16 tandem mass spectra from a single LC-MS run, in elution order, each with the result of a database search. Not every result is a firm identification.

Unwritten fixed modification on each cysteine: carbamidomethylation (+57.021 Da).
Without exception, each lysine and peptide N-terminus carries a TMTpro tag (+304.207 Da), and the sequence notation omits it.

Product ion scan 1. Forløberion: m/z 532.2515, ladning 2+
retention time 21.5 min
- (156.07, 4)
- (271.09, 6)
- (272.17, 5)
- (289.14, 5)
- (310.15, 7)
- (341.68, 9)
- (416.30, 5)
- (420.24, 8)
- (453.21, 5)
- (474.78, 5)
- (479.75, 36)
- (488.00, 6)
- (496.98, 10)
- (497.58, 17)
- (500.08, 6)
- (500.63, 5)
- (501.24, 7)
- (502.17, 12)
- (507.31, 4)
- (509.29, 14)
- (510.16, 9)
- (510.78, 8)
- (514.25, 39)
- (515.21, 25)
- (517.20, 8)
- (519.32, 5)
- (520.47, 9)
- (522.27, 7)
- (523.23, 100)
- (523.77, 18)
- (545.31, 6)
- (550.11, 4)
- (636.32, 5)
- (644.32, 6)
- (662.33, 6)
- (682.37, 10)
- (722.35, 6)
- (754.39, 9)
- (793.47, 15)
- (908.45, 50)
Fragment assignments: 156.07 y1, 271.09 y2, 420.24 b1, 500.08 y5, 507.31 b2, 523.23 precursor-H2O++, 644.32 y7, 722.35 b5, 793.47 b6, 908.45 b7
Top candidate: DSGSAADH
Match probability: 0.75
Lower-ranked matches: other (0.25)

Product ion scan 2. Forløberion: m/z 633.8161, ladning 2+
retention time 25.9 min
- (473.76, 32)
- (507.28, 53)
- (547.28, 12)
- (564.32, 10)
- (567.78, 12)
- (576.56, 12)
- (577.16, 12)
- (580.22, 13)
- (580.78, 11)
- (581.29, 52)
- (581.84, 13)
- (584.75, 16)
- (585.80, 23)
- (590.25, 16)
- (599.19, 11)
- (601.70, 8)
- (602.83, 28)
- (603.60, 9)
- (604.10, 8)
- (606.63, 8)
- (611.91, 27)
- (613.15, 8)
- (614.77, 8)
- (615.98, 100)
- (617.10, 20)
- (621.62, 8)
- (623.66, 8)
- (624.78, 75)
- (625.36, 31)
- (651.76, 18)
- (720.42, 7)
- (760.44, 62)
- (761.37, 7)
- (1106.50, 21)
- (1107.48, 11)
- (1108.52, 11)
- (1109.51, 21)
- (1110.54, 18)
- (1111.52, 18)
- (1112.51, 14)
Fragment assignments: 473.76 b6++, 507.28 b2, 547.28 y6, 564.32 b3, 581.29 b9++, 624.78 precursor-H2O++, 720.42 b4, 760.44 y8, 761.37 y8 M+1
Top candidate: SDGRPEGTGS
Match probability: 0.70
Lower-ranked matches: other (0.30)

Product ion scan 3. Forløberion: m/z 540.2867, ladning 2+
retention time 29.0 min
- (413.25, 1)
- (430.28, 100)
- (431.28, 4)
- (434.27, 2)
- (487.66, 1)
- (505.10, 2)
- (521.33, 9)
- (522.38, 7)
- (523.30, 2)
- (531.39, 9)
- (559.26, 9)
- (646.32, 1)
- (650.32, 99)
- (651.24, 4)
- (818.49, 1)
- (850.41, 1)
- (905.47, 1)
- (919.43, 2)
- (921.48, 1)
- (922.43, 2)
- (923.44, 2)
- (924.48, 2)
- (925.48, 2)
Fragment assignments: 430.28 y4, 431.28 y4 M+1, 531.39 precursor-H2O++, 650.32 b3, 651.24 b3 M+1, 905.47 b6
Top candidate: ETDPASR
Match probability: 0.70
Lower-ranked matches: other (0.30)

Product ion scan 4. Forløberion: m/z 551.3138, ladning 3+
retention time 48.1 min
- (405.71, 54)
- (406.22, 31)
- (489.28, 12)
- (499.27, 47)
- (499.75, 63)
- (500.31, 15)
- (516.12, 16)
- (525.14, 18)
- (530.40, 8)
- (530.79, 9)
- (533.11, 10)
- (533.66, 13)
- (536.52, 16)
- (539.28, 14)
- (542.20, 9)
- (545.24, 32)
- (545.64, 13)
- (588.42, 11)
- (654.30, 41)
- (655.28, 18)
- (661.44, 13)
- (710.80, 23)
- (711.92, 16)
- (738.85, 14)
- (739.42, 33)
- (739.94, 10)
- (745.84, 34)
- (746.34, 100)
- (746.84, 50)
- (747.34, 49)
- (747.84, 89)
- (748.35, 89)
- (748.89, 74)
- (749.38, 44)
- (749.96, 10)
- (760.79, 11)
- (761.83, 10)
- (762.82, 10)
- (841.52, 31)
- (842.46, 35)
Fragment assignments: none made
Top candidate: not identified

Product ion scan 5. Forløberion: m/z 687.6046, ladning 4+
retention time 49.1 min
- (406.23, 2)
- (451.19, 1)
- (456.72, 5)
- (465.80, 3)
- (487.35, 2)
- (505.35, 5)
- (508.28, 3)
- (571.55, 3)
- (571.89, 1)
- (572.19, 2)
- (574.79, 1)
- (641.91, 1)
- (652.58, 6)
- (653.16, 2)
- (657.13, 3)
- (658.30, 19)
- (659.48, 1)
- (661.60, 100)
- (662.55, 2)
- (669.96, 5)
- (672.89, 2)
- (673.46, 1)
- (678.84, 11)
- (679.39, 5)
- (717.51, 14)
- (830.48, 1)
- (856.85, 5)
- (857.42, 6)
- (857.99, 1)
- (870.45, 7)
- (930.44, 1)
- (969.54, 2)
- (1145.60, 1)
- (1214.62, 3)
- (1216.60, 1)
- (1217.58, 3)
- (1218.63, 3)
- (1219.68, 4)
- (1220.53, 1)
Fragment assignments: none made
Top candidate: no confident match

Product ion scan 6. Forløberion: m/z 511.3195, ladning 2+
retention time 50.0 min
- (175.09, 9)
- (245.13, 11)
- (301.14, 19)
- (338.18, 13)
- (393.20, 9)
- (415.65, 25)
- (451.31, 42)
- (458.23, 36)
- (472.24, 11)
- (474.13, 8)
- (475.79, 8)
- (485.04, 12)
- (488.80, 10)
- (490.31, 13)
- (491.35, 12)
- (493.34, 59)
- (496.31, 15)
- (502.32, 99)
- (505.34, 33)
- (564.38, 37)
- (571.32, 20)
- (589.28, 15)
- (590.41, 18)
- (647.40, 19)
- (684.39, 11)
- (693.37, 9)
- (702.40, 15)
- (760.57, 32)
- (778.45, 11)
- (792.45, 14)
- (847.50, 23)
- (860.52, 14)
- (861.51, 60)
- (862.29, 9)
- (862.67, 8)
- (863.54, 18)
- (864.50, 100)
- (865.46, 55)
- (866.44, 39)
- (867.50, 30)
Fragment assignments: 175.09 y1, 245.13 y2-NH3, 502.32 precursor-H2O++, 590.41 b3, 647.40 b4, 760.57 b5, 847.50 b6
Top candidate: SVVGISR
Match probability: 0.80
Lower-ranked matches: other (0.20)

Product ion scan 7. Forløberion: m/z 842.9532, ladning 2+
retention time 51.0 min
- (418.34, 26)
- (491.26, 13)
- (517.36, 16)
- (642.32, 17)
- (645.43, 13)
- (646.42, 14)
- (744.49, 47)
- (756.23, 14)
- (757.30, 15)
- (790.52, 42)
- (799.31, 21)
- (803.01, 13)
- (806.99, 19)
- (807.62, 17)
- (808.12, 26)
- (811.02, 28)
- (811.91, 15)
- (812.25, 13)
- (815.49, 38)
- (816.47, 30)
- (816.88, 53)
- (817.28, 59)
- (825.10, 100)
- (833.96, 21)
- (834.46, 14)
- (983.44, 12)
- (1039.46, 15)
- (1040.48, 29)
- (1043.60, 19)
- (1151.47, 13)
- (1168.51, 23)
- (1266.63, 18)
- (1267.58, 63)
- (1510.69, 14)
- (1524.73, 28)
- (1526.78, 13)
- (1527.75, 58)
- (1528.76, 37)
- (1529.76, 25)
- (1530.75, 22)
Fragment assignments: 418.34 b1, 517.36 b2, 642.32 y6, 645.43 b3, 756.23 y7, 799.31 b5, 1039.46 y10, 1266.63 y12
Top candidate: IVQGPENPGSPER isolated at M+1
Match probability: 0.15
Lower-ranked matches: LAPDPIAGGGMPER (0.15); other (0.70)
Different peptides fit this precursor.

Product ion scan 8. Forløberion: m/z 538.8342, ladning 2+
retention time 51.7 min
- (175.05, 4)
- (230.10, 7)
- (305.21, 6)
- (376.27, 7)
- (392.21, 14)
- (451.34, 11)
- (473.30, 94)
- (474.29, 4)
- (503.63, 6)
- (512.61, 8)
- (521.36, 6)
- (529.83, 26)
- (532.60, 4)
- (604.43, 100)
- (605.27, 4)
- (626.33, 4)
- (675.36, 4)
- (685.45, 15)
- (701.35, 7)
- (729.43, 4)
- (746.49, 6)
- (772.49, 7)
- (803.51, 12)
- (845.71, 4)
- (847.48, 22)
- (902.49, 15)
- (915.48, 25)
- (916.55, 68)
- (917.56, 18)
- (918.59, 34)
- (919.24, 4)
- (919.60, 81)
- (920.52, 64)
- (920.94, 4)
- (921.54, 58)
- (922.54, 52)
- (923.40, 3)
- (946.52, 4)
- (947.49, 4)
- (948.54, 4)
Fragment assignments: none made
Top candidate: unknown

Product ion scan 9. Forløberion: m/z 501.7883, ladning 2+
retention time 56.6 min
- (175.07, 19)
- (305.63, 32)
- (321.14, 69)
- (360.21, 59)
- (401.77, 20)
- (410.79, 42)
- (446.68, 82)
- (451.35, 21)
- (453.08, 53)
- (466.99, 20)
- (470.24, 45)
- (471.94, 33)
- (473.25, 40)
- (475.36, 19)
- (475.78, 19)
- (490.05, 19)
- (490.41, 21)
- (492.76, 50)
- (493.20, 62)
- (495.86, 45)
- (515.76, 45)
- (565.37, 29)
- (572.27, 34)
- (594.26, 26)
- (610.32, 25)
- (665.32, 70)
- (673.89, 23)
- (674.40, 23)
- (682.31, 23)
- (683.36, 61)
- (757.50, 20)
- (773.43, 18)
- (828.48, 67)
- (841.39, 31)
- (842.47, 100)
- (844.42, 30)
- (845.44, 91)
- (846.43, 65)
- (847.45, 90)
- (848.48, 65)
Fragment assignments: none made
Top candidate: no peptide assigned

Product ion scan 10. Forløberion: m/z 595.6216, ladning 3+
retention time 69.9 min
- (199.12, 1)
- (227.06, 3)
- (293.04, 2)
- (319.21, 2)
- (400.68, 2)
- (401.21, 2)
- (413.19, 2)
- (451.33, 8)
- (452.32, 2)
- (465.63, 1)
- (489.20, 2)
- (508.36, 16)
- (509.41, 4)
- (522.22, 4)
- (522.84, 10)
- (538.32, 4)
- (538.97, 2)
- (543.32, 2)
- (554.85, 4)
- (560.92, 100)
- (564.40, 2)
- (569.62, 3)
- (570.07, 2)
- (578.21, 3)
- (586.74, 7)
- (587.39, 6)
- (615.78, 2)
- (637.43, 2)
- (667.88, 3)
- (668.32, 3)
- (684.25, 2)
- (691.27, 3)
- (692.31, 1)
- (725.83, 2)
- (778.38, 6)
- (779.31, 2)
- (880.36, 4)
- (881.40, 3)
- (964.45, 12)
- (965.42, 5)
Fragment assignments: none made
Top candidate: no confident match

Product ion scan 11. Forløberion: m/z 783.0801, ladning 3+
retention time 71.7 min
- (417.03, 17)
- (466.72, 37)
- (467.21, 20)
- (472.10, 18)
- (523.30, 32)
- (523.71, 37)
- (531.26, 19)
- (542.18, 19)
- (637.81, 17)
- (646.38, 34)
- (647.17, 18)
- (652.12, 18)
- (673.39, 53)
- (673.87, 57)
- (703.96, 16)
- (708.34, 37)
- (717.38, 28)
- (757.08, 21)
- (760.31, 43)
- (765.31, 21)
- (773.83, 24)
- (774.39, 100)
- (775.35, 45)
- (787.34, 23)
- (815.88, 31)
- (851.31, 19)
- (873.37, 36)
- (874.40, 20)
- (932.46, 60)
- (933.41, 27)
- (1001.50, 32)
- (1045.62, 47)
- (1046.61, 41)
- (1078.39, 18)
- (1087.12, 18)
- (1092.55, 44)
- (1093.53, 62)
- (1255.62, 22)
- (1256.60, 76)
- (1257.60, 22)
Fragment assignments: none made
Top candidate: no confident match

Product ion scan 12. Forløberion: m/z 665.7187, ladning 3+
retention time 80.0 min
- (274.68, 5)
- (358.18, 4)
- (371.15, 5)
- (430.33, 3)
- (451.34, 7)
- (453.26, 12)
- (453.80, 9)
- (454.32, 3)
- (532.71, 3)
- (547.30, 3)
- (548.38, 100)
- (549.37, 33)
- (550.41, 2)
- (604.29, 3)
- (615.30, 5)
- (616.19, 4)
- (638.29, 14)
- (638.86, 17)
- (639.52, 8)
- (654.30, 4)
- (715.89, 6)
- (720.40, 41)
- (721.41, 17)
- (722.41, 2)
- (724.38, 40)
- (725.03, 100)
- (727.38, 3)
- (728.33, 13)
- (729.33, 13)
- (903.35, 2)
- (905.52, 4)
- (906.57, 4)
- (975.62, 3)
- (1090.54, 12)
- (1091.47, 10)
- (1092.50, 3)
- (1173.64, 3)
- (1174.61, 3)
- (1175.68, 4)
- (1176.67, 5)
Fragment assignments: none made
Top candidate: unassigned

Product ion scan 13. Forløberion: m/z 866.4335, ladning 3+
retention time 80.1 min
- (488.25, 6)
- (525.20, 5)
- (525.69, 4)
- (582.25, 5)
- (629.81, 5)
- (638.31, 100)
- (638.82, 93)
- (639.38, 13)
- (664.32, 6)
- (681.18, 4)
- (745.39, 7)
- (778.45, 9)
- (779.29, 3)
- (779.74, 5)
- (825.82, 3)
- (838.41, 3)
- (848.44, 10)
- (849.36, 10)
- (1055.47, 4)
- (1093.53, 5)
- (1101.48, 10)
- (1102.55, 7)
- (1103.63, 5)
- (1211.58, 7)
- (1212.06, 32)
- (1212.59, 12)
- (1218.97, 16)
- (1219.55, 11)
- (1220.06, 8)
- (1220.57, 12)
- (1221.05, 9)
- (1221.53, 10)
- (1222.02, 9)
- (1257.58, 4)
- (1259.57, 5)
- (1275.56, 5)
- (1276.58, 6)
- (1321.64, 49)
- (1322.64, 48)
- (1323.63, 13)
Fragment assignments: none made
Top candidate: no peptide assigned

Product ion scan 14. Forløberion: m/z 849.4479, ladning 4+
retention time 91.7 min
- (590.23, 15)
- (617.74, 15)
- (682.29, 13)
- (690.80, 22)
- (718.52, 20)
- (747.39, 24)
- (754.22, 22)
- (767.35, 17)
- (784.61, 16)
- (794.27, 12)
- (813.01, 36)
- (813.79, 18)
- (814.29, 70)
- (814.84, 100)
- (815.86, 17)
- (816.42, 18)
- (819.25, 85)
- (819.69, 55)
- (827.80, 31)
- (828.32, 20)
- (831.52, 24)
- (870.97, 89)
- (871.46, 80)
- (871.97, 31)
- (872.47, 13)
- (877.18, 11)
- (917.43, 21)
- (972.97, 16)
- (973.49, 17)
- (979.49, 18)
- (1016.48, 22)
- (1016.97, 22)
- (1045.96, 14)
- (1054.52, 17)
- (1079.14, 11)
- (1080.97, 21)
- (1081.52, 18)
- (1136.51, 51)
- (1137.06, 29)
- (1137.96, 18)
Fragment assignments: none made
Top candidate: none found

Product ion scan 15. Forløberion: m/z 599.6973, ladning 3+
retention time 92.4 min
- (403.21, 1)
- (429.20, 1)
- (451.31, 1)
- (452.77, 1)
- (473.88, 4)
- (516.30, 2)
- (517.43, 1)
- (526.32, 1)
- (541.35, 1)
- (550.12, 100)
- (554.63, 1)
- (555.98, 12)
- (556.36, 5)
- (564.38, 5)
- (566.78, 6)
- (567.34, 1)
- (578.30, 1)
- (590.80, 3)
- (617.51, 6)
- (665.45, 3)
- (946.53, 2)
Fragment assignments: 473.88 b6++, 564.38 y2, 566.78 b7++, 665.45 y3, 946.53 b6
Top candidate: QVLTEAWTKL
Match probability: 0.90
Lower-ranked matches: none in contention

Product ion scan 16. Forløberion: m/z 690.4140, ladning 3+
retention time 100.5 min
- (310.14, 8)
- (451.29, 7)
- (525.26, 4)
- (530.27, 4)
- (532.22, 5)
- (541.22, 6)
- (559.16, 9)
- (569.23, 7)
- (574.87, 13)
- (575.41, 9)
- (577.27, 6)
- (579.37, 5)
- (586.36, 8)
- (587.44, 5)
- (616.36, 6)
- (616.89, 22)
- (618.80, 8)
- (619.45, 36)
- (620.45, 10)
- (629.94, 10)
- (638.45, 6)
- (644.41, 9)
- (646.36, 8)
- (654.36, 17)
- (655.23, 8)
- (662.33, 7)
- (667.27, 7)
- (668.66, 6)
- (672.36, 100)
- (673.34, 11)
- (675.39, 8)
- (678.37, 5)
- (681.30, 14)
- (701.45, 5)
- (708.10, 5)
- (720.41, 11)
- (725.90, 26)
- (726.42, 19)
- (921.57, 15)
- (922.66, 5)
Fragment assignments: none made
Top candidate: no reliable match

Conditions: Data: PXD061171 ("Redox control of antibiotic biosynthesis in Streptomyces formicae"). Species of origin: Streptomyces formicae. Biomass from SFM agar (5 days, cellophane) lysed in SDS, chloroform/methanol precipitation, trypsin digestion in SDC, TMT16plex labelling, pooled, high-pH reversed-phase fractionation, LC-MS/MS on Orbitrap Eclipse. Sample conditions: material: whole-cell biomass; medium: SFM agar; time: 5 days growth. Protein cleavage by trypsin. Fragmentation: CID; instrument: Orbitrap Eclipse. MS2 resolution: low (0.5 m/z tolerance).